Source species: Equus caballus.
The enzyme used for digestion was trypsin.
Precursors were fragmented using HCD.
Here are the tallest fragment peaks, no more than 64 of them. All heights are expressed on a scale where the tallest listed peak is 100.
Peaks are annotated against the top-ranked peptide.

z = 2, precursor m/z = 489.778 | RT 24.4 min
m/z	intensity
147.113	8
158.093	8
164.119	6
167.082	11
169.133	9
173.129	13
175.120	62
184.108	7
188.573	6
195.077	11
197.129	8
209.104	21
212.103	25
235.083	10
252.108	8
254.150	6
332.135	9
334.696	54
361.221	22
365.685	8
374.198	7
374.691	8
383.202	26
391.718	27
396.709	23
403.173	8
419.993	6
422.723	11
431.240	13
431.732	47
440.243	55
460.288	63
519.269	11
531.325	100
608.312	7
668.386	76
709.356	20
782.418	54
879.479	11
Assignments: 175.120 = y1, 361.221 = y3, 460.288 = y4, 531.325 = y5, 668.386 = y6, 334.696 = y6²⁺, 391.718 = y7²⁺, 879.479 = y8, 440.243 = y8²⁺, 197.129 = b2, 519.269 = b5, 158.093 = y1-NH3, 383.202 = y7-NH3²⁺, 431.240 = y8-H2O²⁺, 431.732 = y8-NH3²⁺, 169.133 = a2, 184.108 = internal PN-CO, 209.104 = internal HA, 212.103 = internal PN, 252.108 = internal NH
Proposed sequence: VPNHAVVSR (99%)
Formula: C42H71N15O12
Monoisotopic mass: 977.5407 Da
Intensity explained: 74%
Organism: Equus caballus